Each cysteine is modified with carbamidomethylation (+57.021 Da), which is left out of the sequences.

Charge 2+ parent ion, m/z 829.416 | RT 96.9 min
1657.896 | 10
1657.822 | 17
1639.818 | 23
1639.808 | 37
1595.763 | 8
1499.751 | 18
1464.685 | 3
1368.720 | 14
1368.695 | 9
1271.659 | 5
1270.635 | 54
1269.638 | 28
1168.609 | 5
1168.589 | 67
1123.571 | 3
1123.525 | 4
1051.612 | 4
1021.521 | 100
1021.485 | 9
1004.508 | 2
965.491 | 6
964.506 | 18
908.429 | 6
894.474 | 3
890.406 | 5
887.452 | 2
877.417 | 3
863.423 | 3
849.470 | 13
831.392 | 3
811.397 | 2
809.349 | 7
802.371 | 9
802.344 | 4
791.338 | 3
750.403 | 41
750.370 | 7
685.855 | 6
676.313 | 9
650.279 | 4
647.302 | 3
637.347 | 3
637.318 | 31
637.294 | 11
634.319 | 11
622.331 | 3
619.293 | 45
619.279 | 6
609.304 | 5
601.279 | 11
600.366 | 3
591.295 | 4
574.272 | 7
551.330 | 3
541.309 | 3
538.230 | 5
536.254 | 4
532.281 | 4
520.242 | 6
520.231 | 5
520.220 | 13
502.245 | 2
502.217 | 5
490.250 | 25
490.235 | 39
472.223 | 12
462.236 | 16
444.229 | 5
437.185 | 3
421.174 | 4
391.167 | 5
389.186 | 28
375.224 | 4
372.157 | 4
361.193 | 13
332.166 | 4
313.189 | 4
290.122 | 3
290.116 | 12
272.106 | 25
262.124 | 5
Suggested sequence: GTMVTFGDVLFDLDK
Chance of being right: 99%
Modified residues: none
Calculated mass: 1656.8069 Da
Backbone bonds with an ion: 11 of 14
Order not shown by the fragments: G1-T2, L13-K15
Peak identities: [(375.224, "y3"), (490.250, "y4"), (637.318, "y5"), (750.403, "y6"), (849.470, "y7"), (964.506, "y8"), (1021.521, "y9"), (1269.638, "y11"), (1368.695, "y12"), (1499.751, "y13"), (750.370, "y13++"), (290.116, "b3"), (389.186, "b4"), (490.235, "b5"), (637.294, "b6"), (809.349, "b8"), (908.429, "b9"), (1021.485, "b10"), (1168.589, "b11"), (1004.508, "y9-NH3"), (272.106, "b3-H2O"), (472.223, "b5-H2O"), (619.293, "b6-H2O"), (676.313, "b7-H2O"), (791.338, "b8-H2O"), (890.406, "b9-H2O"), (262.124, "a3"), (361.193, "a4"), (462.236, "a5"), (609.304, "a6"), (1657.822, "p"), (332.166, "int TMV"), (421.174, "int TFGD")]

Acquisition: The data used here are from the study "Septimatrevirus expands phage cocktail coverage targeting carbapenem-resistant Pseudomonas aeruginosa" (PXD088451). Protein cleavage by trypsin. For these measurements the instrument was timsTOF HT.